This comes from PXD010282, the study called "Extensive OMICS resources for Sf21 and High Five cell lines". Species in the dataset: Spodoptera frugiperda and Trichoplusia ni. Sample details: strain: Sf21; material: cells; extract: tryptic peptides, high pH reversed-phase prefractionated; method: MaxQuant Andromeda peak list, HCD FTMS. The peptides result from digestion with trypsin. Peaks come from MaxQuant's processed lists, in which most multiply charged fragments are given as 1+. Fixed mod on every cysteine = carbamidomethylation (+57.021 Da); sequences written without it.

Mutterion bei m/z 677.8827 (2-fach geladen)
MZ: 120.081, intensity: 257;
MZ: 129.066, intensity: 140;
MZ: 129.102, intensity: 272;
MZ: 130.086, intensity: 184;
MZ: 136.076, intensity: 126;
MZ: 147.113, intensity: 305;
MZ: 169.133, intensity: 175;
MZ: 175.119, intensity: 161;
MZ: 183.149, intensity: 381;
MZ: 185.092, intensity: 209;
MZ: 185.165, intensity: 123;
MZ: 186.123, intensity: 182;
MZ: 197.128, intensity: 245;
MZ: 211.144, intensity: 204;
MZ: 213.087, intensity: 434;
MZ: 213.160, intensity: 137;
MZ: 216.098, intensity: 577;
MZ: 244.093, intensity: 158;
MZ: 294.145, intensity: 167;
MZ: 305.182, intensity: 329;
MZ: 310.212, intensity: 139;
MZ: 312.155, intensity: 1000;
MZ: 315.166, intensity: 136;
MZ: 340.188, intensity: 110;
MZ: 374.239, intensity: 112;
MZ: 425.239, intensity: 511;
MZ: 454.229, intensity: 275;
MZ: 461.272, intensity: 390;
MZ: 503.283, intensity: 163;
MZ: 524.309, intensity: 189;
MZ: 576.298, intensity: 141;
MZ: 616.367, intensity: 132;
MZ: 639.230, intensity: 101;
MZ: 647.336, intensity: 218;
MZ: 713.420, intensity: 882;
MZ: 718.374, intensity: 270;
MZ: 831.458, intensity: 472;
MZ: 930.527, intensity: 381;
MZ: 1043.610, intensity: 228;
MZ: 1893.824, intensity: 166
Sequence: DPVLVLAADGVGTK, very high
Chemical formula: C60H103N15O20
Calculated monoisotopic mass: 1353.7504 Da
Matched intensity: 63%
Bond coverage: 10 of 13
Assignments:
312.155 → b3
425.239 → b4
831.458 → y9
213.087 → b2
461.272 → y5
930.527 → y10
305.182 → y3
147.113 → y1
129.102 → y1-18
718.374 → y8
197.128 → int. PV
1043.610 → y11
647.336 → y7
185.092 → a2
524.309 → b5
130.086 → y1-17
169.133 → int. PV-28
294.145 → b3-18
244.093 → int. ADG
576.298 → y6
310.212 → int. PVL
213.160 → int. VL
315.166 → y7-18^2
185.165 → int. VL-28